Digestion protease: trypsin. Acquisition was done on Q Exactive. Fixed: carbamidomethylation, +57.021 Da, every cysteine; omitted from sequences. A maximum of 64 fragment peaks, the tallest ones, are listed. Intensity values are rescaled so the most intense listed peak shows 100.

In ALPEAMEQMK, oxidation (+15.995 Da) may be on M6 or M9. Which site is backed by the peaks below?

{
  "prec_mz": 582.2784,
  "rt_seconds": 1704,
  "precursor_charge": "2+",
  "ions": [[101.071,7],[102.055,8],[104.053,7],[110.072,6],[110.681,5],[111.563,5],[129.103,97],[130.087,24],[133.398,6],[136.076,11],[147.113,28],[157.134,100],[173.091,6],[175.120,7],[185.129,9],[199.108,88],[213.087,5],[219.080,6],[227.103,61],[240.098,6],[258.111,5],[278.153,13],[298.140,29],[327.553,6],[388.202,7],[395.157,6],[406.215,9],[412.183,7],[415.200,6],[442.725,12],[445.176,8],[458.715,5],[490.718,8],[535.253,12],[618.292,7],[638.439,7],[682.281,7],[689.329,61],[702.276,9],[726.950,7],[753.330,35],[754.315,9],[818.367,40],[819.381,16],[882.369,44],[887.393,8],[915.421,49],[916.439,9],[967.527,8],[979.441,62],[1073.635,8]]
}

It sits on M6: ALPEAM[+15.9949]EQMK. The ions y2 at 278.153, y3 at 406.215 and y4 at 535.253 fit M6 and not M9.

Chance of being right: 0.99
Peak assignments: 157.134 (a2), 129.103 (y1-H2O), 689.329 (y6-CH4SO), 915.421 (y8-CH4SO), 882.369 (y7), 818.367 (y7-CH4SO), 753.330 (y6), 298.140 (int. PEA), 147.113 (y1), 130.087 (y1-NH3), 278.153 (y2), 535.253 (y4), 406.215 (y3), 185.129 (b2), 702.276 (int. PEAM[+15.9949]EQ), 445.176 (int. PEAM[+15.9949]), 102.055 (Imm-E), 101.071 (Imm-Q), 104.053 (Imm-M), 388.202 (y3-H2O), 682.281 (y5), 618.292 (y5-CH4SO)